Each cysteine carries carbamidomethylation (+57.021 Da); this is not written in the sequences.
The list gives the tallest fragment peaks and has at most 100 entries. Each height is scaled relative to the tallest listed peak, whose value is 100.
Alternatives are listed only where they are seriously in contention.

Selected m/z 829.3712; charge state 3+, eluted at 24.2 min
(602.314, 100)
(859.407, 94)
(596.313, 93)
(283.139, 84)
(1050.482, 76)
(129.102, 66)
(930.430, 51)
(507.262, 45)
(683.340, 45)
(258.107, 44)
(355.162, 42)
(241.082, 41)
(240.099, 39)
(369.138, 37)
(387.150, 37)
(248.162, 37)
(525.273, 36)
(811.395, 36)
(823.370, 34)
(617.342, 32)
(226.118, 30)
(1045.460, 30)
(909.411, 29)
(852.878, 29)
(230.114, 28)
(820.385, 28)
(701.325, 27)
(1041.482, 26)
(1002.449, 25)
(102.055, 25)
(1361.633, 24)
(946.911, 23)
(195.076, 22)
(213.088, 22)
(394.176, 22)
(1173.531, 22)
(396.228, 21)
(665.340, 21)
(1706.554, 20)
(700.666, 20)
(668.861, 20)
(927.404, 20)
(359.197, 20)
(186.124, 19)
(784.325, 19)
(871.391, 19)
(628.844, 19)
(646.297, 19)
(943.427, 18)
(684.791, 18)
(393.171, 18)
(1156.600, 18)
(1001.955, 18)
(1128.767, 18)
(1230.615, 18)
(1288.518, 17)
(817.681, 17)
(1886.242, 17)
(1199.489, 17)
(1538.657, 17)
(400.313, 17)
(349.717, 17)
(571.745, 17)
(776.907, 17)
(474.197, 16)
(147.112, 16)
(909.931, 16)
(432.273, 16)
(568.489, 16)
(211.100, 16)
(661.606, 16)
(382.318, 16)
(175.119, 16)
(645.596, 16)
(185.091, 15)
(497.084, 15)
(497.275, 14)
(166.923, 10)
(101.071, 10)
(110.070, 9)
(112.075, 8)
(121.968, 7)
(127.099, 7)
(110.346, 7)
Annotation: a1 (101.071) | imm. E (102.055) | y1-H2O (129.102) | y1 (147.112) | a2 (230.114) | b2-H2O (240.099) | b2-NH3 (241.082) | y2 (248.162) | b2 (258.107) | PGQ internal (283.139) | PQE internal (355.162) | y3-H2O (359.197) | b3-H2O (369.138) | b3 (387.150) | y5 (602.314) | prec-H2O+++ (823.370) | y15++ (852.878) | y7 (859.407) | y16++ (909.411) | y8 (930.430) | y18++ (1001.955) | y18++ isotope (1002.449) | y19-H2O++ (1041.482) | y9 (1045.460) | y19++ (1050.482) | b14-H2O (1538.657)
Possible sequences:
- QEEPGQLEESGEKDAPCPQETK: confident
Molecular formula: C101H160N28O43S | Monoisotopic mass: 2485.0915 Da | Share of listed intensity explained: 47% | Neutral mass: 2485.092 Da

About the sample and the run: Sample details: run type: standard. Spectra were acquired by HCD fragmentation. Sample: chemically synthesised peptides.